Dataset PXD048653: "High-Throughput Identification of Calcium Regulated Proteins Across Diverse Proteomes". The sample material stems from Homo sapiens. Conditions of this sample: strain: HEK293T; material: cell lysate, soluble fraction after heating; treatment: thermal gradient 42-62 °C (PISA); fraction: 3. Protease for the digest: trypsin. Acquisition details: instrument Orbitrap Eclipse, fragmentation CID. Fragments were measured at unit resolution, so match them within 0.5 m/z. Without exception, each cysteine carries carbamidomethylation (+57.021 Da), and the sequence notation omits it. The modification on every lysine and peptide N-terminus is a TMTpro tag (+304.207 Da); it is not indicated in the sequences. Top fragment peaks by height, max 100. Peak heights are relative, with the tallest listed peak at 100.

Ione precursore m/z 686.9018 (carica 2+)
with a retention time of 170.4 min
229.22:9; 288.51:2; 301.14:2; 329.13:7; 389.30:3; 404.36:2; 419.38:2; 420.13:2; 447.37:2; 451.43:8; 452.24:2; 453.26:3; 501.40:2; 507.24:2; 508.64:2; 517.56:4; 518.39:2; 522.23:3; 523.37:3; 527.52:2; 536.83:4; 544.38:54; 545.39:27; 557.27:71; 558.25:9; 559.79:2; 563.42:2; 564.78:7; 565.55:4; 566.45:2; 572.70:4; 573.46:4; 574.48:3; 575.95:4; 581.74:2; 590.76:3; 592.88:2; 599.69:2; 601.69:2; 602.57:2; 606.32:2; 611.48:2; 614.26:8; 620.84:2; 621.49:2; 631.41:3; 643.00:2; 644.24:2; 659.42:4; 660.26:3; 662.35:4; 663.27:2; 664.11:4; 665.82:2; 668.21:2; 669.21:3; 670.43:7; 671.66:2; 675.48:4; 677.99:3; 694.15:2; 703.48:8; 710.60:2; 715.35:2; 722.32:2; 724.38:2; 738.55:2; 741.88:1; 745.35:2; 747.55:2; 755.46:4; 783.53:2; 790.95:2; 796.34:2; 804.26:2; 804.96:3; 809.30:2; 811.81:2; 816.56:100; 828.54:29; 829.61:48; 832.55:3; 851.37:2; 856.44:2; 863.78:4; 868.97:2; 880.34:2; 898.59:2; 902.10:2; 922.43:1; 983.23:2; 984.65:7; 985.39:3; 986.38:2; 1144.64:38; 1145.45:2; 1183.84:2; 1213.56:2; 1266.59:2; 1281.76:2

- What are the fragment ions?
  229.22  y2 +PL
389.30  y3 +C
557.27  y5 +PA
670.43  y6 +I
404.36  b1 +V
703.48  b3 +LW
816.56  b4 +I
984.65  b6 +PA
1144.64  b7 +C
675.48  a3
677.99  p-H2O²⁺
558.25  y5 iso1
1145.45  b7 iso1

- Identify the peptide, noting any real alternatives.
  VLWIPACPL
Assignment confidence: 98%
Runners-up: n/a